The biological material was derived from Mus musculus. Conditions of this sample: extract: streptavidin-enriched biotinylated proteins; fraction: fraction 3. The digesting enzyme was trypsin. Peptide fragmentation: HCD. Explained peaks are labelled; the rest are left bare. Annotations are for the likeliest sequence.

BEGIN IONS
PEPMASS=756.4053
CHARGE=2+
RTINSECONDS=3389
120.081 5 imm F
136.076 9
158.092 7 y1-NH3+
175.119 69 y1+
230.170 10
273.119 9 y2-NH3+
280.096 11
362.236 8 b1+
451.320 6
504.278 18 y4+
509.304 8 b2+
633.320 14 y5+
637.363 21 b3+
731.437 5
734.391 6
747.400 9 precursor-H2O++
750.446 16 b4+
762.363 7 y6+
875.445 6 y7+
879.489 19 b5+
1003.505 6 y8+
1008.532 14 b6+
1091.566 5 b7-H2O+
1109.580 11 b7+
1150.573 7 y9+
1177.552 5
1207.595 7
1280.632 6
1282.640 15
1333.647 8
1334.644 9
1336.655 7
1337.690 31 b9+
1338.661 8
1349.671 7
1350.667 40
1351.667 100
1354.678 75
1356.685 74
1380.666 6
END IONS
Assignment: (+304.21)-GFQIEETIDR - very high
Modified residues: a TMTpro tag on the N-terminus; Calculated monoisotopic mass: 1510.7952 Da; Mass error: +0.6 ppm; Bonds covered: 8 of 9; Taxon: Mus musculus; Precursor neutral mass: 1510.796 Da; Cleavage: one end was not made by the enzyme